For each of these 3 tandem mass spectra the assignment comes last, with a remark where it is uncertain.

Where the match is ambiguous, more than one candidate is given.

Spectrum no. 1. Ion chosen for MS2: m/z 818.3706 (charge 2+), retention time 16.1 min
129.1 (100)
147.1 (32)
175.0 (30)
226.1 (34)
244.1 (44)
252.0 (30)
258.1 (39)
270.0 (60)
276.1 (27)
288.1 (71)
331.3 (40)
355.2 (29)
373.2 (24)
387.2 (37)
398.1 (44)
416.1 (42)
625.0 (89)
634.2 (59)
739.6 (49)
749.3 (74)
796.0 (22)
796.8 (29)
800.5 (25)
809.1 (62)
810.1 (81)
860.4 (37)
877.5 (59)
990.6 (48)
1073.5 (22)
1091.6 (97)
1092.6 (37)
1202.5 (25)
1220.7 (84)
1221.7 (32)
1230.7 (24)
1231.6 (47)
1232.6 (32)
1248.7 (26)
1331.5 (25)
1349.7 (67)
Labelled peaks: 1091.6 y9; 1220.7 y10; 749.3 y6; 1349.7 y11; 809.1 precursor-H2O²⁺; 634.2 y5; 877.5 y7; 739.6 y12²⁺; 990.6 y8; 1231.6 b10; 398.1 b3-H2O; 416.1 b3; 1092.6 y9 13C; 147.1 y1; 1232.6 b10 13C; 1221.7 y10 13C; 276.1 y2; 1073.5 y9-H2O
Hits:
1. (carb)-DKEETIQDTQEEK | 80%

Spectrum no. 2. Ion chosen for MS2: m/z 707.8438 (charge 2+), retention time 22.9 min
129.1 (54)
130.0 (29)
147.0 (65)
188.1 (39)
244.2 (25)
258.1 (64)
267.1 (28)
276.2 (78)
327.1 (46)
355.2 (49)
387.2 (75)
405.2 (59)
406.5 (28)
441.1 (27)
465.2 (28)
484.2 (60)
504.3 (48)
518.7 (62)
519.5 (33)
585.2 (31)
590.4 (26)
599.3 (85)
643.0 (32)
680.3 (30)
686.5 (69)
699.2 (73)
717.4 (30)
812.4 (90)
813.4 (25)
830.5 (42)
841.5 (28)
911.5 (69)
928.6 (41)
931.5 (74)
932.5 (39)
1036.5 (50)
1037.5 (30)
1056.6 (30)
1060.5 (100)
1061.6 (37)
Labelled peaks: 1060.5 y9; 812.4 b7; 599.3 y10²⁺; 276.2 y2; 931.5 y8; 699.2 precursor-H2O²⁺; 911.5 b8; 147.0 y1; 484.2 b4; 405.2 y3; 129.1 y1-H2O; 355.2 b3; 504.3 y4; 327.1 a3; 830.5 y7; 932.5 y8 13C; 1061.6 y9 13C; 643.0 y11²⁺; 585.2 b5; 717.4 y6; 590.4 y10-H2O²⁺
Hits:
1. (carb)-SSHETLNVVEEK | 90%

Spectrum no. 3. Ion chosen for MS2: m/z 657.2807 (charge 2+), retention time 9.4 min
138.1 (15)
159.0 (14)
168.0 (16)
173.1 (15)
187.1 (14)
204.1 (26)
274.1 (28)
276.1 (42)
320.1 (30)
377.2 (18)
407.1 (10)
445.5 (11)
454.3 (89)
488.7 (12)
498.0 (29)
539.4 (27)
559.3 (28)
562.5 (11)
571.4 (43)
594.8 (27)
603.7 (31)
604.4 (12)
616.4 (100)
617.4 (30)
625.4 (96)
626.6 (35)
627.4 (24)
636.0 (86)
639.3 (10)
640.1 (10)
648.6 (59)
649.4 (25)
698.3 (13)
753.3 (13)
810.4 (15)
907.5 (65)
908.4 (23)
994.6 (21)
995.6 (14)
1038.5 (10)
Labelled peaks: 616.4 y6; 454.3 y9²⁺; 907.5 y9; 648.6 precursor-H2O²⁺; 571.4 y11²⁺; 276.1 y2; 617.4 y6 13C; 320.1 b2; 498.0 y10²⁺; 559.3 y5; 908.4 y9 13C; 994.6 y10; 377.2 y7²⁺; 173.1 b1; 810.4 y8; 995.6 y10 13C; 698.3 b6; 753.3 y7; 1038.5 b10; 407.1 b3
Hits:
1. (carb)-EM(ox)SPGHGPGETR | 90%

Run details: The sample originates from Mus musculus. Protein digestion was performed with trypsin. Instrument used: Orbitrap Fusion Lumos. Fragmentation used: HCD. Low-resolution MS/MS; allow 0.5 m/z on fragment masses.